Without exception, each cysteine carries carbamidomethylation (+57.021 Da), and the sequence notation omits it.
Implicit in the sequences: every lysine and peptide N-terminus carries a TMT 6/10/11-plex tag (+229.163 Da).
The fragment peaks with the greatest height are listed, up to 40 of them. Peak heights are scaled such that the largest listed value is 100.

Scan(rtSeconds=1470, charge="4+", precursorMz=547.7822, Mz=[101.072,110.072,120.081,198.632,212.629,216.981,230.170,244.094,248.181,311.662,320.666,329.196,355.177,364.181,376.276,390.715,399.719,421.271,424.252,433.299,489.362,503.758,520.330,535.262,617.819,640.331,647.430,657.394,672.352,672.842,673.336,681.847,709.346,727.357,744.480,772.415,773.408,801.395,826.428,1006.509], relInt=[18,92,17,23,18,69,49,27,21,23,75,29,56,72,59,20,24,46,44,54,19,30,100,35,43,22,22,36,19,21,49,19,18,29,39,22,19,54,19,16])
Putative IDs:
#1 GHTDSVQDISFDHSGK (very high, 99%)
Molecular formula: C88[13C]8H148N24[15N]2O32
Theoretical neutral mass: 2187.0962 Da
Precursor error: +1.6 ppm
Matched intensity: 74%
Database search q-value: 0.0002
Source protein: Platelet-activating factor acetylhydrolase IB subunit alpha (Pafah1b1, P63004)
Location: 148-163
Observed mass: 2187.100 Da
Fragment assignments: imm. Q = 101.072; imm. H = 110.072; imm. F = 120.081; b(2)++ = 212.629; tag ion = 230.170; int QD = 244.094; b(4)-H2O++ = 311.662; b(4)++ = 320.666; y(4)++ = 329.196; b(5)-H2O++ = 355.177; b(5)++ = 364.181; y(1)+ = 376.276; b(2)+ = 424.252; y(2)+ = 433.299; y(7)++ = 503.758; y(3)+ = 520.330; b(8)++ = 535.262; y(9)++ = 617.819; b(4)+ = 640.331; y(4)+ = 657.394; y(10)-H2O++ = 672.842; y(10)-NH3++ = 673.336; y(10)++ = 681.847; b(5)-H2O+ = 709.346; b(5)+ = 727.357; y(5)+ = 772.415; b(6)+ = 826.428; y(7)+ = 1006.509
Probably mixed in: QAENEPPSALK (3+), giving y(2)+ = 489.362; y(4)+ = 647.430; b(4)+ = 672.352; y(5)+ = 744.480; b(5)+ = 801.395

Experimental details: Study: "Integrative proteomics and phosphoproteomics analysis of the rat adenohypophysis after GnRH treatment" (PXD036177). Species of origin: Rattus norvegicus. Sample details: material: adenohypophysis; multiplexed conditions: negative control and GnRH (gonadorelin) treated. The protein sample was treated with trypsin for digestion. These are HCD spectra acquired on Q Exactive HF.